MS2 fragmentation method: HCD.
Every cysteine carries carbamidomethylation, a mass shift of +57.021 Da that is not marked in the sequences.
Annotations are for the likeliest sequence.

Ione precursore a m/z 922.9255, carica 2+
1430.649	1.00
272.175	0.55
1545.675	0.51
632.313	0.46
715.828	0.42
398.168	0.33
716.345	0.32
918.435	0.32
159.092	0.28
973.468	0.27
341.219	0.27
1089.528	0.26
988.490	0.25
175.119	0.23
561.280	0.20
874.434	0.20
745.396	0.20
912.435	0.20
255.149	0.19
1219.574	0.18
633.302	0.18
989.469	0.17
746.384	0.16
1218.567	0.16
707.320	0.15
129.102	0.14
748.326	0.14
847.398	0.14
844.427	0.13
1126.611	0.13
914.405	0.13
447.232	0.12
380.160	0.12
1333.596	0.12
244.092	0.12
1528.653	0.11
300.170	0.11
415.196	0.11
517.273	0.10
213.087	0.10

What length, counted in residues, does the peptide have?
Peptide length = 16 residues.

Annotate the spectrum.
immonium W 159.092
y1 175.119
int. DP 213.087
int. NE 244.092
a2 272.175
b2 300.170
b3 415.196
y4 447.232
y5 561.280
y6 632.313
y13-NH3++ 707.320
y13++ 715.828
y7 745.396
y8 874.434
parent-NH3++ 914.405
y9 988.490
y10 1089.528
y11 1218.567
y11 isotope 1219.574
y12 1333.596
y13 1430.649
y14-NH3 1528.653
y14 1545.675

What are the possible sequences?
  WLDPN(deam)ETNEIANANSR	near certain

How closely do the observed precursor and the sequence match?
Using the theoretical m/z of 922.9241, one obtains an error of +1.5 ppm.

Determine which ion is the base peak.
m/z 1430.649 is assigned as y13, that is, the last 13 residues (PNETNEIANANSR), charge 1+.

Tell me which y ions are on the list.
y1, y4, y5, y6, y7, y8, y9, y10, y11, y12, y13 and y14.

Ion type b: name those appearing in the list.
b2 and b3.